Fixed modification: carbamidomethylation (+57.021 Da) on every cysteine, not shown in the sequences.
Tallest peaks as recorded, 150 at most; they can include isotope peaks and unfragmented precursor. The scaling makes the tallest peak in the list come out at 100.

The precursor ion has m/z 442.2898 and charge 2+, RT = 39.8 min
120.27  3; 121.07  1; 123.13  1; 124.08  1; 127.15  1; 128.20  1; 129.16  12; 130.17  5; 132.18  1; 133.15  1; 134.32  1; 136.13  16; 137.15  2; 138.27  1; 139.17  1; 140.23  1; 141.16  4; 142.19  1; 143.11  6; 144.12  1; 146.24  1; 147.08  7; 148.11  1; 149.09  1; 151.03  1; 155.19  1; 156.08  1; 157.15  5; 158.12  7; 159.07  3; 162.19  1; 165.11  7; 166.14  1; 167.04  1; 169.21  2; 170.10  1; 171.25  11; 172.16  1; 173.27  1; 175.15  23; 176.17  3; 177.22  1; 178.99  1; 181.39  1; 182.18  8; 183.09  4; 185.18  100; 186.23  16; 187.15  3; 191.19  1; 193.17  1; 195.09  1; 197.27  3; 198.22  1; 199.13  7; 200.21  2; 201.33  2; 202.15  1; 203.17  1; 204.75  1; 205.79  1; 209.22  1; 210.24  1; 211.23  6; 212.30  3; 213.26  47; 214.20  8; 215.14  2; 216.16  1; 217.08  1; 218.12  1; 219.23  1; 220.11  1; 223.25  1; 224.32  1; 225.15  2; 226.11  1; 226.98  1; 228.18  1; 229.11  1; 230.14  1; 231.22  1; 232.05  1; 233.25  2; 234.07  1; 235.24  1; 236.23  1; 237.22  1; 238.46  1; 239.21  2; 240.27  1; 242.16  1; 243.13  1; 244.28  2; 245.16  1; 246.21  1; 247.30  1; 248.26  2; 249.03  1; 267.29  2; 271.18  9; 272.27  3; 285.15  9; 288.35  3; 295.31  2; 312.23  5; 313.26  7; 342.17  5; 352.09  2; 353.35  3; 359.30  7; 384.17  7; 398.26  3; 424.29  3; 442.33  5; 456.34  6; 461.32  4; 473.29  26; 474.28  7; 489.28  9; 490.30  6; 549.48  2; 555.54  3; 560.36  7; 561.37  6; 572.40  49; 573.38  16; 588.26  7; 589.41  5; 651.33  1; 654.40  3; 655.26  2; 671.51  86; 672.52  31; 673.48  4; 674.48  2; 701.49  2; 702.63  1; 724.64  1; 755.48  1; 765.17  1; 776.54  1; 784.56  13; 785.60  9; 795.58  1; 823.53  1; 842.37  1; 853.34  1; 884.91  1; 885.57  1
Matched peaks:
175.15 y1
288.35 y2
359.30 y3
473.29 y4
572.40 y5
671.51 y6
784.56 y7
213.26 b2
312.23 b3
157.15 y1-H2O
158.12 y1-NH3
271.18 y2-NH3
456.34 y4-NH3
654.40 y6-NH3
185.18 a2
474.28 y4 iso1
573.38 y5 iso1
672.52 y6 iso1
Hits:
1. VLVVNALR | near certain, 99%
PTMs: none
Chemical formula: C40H74N12O10
Intensity explained: 57%
Bond coverage: 7 of 7
Measured neutral mass: 882.565 Da

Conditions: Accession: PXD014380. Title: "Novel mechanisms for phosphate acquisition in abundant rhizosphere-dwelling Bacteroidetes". This sample is of Flavobacterium sp. 316 origin. Sample details: strain: DSM2064 (UW101); treatment: phosphate replete; dose: 1.4 mM KH2PO4; medium: Minimal A medium with glucose. The protease used was trypsin. What were the spectra measured on? Orbitrap Fusion ETD. Fragment masses are of low resolution, good to about 0.5 m/z.